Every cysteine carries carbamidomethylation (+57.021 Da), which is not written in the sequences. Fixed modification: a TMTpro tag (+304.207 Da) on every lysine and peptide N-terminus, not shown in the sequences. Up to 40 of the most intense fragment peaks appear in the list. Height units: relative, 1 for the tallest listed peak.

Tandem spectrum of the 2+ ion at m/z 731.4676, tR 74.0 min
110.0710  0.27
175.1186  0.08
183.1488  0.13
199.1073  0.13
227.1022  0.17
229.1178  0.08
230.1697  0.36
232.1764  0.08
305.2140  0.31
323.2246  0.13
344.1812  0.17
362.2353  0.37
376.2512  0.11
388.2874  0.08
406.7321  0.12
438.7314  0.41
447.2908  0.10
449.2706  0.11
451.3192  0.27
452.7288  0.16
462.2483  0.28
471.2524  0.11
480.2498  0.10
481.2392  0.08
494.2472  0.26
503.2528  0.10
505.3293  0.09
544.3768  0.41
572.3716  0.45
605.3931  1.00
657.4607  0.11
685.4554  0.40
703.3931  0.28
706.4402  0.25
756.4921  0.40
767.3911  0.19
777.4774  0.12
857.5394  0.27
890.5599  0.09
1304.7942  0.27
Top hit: GPILATPGK (near certain)
Mods: only the fixed ones
Formula: C55[13C]14H118N12[15N]4O17
Mass error: -0.4 ppm
Intensity explained: 52%
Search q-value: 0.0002
Organism: Mus musculus
Fragment assignments:
| m/z | ion |
|---|---|
| 199.1073 | internal TP |
| 305.2140 | cleaved tag |
| 362.2353 | b1 |
| 451.3192 | y1 |
| 544.3768 | a3 |
| 572.3716 | b3 |
| 605.3931 | y3 |
| 657.4607 | a4 |
| 685.4554 | b4 |
| 706.4402 | y4 |
| 756.4921 | b5 |
| 777.4774 | y5 |
| 857.5394 | b6 |
| 890.5599 | y6 |

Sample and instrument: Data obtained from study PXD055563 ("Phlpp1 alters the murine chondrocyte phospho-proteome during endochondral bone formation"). The sample comes from Mus musculus. Sample conditions: material: chondrocytes; extract: total protein (unenriched); fraction: 05. Proteins were digested with trypsin. The experiment used Orbitrap Fusion Lumos as its mass spectrometer.